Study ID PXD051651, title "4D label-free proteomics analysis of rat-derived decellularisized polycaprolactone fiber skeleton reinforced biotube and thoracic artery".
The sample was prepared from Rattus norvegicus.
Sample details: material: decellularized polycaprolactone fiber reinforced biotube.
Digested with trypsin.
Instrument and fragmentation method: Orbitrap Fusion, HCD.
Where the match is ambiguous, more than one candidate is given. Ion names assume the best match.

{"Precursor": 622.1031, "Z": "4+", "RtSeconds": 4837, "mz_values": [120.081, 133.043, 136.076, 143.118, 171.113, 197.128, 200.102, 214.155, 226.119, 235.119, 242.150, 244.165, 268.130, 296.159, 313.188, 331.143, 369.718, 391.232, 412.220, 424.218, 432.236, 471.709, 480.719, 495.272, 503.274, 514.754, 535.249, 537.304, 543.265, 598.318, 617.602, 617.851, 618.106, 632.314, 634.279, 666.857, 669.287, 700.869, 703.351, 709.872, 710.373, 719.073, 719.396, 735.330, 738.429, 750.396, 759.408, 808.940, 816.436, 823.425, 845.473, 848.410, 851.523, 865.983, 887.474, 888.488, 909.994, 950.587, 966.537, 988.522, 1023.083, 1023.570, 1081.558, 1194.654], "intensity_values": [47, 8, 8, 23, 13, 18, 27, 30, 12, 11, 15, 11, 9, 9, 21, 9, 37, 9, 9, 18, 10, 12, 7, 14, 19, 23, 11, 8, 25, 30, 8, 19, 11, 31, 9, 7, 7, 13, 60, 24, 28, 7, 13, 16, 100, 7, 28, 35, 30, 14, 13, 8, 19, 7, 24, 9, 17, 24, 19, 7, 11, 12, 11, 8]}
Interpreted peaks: 120.081 = imm F, 200.102 = int(AQ), 214.155 = a2, 235.119 = int(PH), 242.150 = b2, 244.165 = y2, 296.159 = b3-NH3, 313.188 = b3, 369.718 = y6 2+, 391.232 = y3, 424.218 = b4-NH3, 495.272 = int(PHLF), 537.304 = b5-NH3, 617.602 = p-H2O 4+, 617.851 = p-NH3 4+, 618.106 = p-NH3 4+ isotope, 666.857 = b12-NH3 2+, 709.872 = b13-H2O 2+, 710.373 = b13-NH3 2+, 738.429 = y6, 759.408 = b14-H2O 2+, 808.940 = b15-H2O 2+, 845.473 = y15 2+, 851.523 = y7, 865.983 = b16-NH3 2+, 909.994 = y16 2+, 950.587 = y8, 966.537 = y17 2+, 1023.083 = y18 2+
Top candidate: QLAQLLEGRPDQSVVIPHLFPK
Confidence: firm
Monoisotopic mass: 2484.3853 Da; Precursor mass error: -0.8 ppm; Matched intensity: 54%; Cleavages seen: 11 of 21; Measured neutral mass: 2484.383 Da
Looks chimeric with: AVC(cam)MLSNTTAIAEAWAR (3+, m/z 622.31): 171.113 = b2, 331.143 = b3, 432.236 = y3, 503.274 = y4, 632.314 = y5, 703.351 = y6, 816.436 = y7, 887.474 = y8, 988.522 = y9